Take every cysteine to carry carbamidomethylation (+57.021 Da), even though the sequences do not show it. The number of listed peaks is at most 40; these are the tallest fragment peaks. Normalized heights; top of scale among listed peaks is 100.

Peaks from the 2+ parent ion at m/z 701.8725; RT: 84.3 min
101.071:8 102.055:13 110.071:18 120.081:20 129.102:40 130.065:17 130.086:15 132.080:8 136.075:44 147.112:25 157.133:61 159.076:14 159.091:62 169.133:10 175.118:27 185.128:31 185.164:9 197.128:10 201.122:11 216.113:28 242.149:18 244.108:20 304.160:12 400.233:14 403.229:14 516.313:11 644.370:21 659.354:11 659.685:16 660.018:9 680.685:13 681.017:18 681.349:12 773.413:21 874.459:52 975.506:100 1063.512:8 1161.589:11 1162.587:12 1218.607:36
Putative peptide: ALGWTTEQIVER, probability 99%
Modified residues: none
Intensity explained: 62%
Bonds covered: 10 of 11
Marked peaks:
101.071 8 immonium Q
102.055 13 immonium E
110.071 18 ?
120.081 20 ?
129.102 40 ?
130.065 17 ?
130.086 15 ?
132.080 8 ?
136.075 44 ?
147.112 25 ?
157.133 61 a2
159.076 14 ?
159.091 62 immonium W
169.133 10 ?
175.118 27 y1
185.128 31 b2
185.164 9 ?
197.128 10 ?
201.122 11 ?
216.113 28 GW-CO internal
242.149 18 b3
244.108 20 GW internal
304.160 12 y2
400.233 14 ?
403.229 14 y3
516.313 11 y4
644.370 21 y5
659.354 11 ?
659.685 16 ?
660.018 9 ?
680.685 13 ?
681.017 18 ?
681.349 12 ?
773.413 21 y6
874.459 52 y7
975.506 100 y8
1063.512 8 ?
1161.589 11 y9
1162.587 12 y9 iso1
1218.607 36 y10

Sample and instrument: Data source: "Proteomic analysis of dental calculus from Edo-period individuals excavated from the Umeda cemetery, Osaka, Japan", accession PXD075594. Calculus (<10 mg) decalcified with EDTA (Tryps-IN protocol); EDTA supernatant and washed pellet fractions digested with trypsin and Lys-C, C18 StageTip cleanup; LC-MS/MS on Orbitrap Q Exactive Plus. Conditions of this sample: organism: Homo sapiens; material: dental calculus (archaeological). The digest was prepared with trypsin. Fragmentation: HCD; instrument: Q Exactive Plus.